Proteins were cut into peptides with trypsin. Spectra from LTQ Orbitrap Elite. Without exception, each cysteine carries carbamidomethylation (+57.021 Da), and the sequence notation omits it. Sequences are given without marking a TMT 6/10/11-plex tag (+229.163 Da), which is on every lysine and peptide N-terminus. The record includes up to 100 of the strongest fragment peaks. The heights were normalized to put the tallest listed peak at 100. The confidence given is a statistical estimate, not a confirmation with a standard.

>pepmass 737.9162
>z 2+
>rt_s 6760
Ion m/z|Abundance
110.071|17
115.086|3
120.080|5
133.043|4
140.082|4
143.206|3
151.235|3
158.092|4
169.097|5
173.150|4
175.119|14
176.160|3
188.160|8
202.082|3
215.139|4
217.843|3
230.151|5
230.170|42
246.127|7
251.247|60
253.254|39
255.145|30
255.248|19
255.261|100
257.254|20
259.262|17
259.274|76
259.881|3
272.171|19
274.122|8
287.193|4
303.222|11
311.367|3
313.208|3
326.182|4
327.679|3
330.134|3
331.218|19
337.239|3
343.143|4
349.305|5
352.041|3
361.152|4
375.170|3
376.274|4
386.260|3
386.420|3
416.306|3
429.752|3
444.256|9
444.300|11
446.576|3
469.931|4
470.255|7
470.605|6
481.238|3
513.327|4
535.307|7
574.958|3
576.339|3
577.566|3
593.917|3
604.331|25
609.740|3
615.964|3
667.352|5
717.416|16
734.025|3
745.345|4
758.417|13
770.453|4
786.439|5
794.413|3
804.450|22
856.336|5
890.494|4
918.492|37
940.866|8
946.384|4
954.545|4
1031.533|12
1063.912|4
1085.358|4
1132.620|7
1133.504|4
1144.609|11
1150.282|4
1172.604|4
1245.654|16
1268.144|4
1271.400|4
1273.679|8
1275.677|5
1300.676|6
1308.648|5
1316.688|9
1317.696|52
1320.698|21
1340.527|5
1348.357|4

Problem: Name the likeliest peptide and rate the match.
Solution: TICLSNITAPR
Certainty: 0.99

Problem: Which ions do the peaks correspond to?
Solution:
mz,ion
133.043,immonium C(cam)
158.092,y1-NH3
175.119,y1
230.170,whole tag
255.145,y2-NH3
272.171,y2
303.222,a1
326.182,y3-NH3
327.679,y6-NH3 2+
331.218,b1
343.143,internal CLS-H2O
361.152,internal CLS
416.306,a2
444.256,y4
444.300,b2
576.339,a3
604.331,b3
717.416,b4
758.417,y7
786.439,b5-H2O
804.450,b5
890.494,a6
918.492,b6
1031.533,y9
1132.620,b8
1144.609,y10